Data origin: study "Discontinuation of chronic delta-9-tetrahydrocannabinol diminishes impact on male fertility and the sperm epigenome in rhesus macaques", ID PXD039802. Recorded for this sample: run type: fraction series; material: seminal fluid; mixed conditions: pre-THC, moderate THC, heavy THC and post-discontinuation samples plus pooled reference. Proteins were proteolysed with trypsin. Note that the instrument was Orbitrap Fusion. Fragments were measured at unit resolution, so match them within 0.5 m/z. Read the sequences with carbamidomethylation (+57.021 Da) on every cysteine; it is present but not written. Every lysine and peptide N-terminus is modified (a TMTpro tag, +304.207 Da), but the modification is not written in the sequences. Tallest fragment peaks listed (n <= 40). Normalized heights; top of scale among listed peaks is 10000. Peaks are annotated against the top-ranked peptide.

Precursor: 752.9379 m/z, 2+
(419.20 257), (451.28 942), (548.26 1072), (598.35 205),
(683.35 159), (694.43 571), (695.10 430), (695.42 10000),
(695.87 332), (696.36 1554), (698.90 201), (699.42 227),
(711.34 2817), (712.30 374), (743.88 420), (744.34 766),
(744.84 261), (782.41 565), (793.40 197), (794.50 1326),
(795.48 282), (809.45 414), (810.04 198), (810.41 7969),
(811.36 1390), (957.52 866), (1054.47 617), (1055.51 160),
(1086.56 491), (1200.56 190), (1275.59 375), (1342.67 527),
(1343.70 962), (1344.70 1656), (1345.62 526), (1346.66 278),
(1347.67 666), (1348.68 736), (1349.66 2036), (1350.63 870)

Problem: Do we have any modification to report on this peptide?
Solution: The answer is no.

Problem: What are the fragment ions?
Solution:
ion	m/z
y3	695.42
b4	810.41
b3	711.34
b4 M+1	811.36
y4	794.50
b2	548.26
y1	451.28
y5	957.52
b6	1054.47
b3-NH3	694.43
a4	782.41
y6	1086.56
prec-H2O++	743.88
b3 M+1	712.30
y4 M+1	795.48
b1	419.20
y2	598.35
b4-NH3	793.40
b6 M+1	1055.51
a3	683.35

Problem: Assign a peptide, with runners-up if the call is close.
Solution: NEYVPFK
Match probability: 0.99

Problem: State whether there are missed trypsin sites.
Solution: None were missed.

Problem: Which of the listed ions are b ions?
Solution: b1, b2, b3, b4 and b6.

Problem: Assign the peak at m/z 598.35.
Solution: Peak m/z 598.35 -> y2: the last 2 residues (FK), charge 1+.